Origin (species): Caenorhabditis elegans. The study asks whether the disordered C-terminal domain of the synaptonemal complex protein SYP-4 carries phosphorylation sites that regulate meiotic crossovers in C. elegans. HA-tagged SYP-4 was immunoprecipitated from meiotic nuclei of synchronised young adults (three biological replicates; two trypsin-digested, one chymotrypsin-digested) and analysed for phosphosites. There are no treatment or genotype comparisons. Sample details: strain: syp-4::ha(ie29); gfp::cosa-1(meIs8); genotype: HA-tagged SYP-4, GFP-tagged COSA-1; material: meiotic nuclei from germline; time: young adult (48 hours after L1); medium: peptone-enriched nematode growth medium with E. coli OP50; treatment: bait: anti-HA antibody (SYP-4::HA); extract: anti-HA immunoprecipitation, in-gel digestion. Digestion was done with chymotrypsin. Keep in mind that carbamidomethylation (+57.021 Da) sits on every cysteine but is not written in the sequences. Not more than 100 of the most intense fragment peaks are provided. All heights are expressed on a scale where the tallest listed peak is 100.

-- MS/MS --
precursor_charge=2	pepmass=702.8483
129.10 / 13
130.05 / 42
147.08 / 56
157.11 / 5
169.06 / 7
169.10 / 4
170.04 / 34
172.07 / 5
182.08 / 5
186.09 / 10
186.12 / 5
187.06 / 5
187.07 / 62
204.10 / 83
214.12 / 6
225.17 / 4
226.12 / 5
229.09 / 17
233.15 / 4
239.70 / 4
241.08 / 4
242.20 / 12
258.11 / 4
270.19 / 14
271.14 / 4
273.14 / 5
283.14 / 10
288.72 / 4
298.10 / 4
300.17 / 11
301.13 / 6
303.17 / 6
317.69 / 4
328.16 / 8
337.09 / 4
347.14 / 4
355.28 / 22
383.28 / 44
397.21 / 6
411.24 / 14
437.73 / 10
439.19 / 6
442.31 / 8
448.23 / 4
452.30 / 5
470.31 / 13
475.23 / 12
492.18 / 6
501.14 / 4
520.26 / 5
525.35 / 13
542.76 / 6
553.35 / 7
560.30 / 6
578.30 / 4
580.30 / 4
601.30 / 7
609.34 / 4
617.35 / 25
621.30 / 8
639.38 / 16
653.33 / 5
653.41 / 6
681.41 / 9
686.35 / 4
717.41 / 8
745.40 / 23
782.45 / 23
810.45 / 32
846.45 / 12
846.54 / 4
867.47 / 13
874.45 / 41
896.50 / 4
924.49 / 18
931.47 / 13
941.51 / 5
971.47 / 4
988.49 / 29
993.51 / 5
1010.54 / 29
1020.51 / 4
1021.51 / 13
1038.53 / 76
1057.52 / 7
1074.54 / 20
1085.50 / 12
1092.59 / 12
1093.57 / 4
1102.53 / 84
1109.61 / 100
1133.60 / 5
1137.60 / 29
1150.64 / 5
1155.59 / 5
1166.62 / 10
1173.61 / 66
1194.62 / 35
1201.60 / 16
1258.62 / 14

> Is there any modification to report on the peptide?
Yes, it is modified: oxidation on M5.

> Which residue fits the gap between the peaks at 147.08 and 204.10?
The gap equals 57.02 and corresponds to glycine (G), which has a residue mass of 57.02.

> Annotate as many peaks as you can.
y1 147.08; y2 204.10; y3 303.17; b2 270.19; b3 383.28; b4 470.31; b5 617.35; b6 745.40; b7 874.45; b7++ 437.73; b8 931.47; b9 988.49; b10 1102.53; b11 1201.60; b11++ 601.30; b12 1258.62; y1-NH3 130.05; y2-H2O 186.09; y2-NH3 187.07; b4-H2O 452.30; b5-CH4SO 553.35; b6-CH4SO 681.41; b7-CH4SO 810.45; b8-CH4SO 867.47; b9-CH4SO 924.49; b9-NH3 971.47; b10-CH4SO 1038.53; b10-NH3 1085.50; b10-H2O++ 542.76; b11-CH4SO 1137.60; b12-CH4SO 1194.62; b12-NH3++ 621.30; a2 242.20; a3 355.28; a4 442.31; a6 717.41; a7 846.45; a10 1074.54; a11 1173.61; internal GN 172.07; internal NV-CO 186.12; internal NV 214.12; internal GGN 229.09; internal QE 258.11; internal GNV 271.14; internal GGNV 328.16; internal SM(ox)QE 492.18

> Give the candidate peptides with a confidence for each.
RIISM(ox)QEGGNVGQ, 0.99

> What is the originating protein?
Probable arginine kinase F46H5.3 (F46H5.3, Q10454), residues 270 to 282.

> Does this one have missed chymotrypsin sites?
The peptide contains none.

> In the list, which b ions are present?
b2, b3, b4, b5, b6, b7, b8, b9, b10, b11 and b12.

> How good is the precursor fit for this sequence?
The m/z should be 702.8486 in theory, so the error is -0.5 ppm.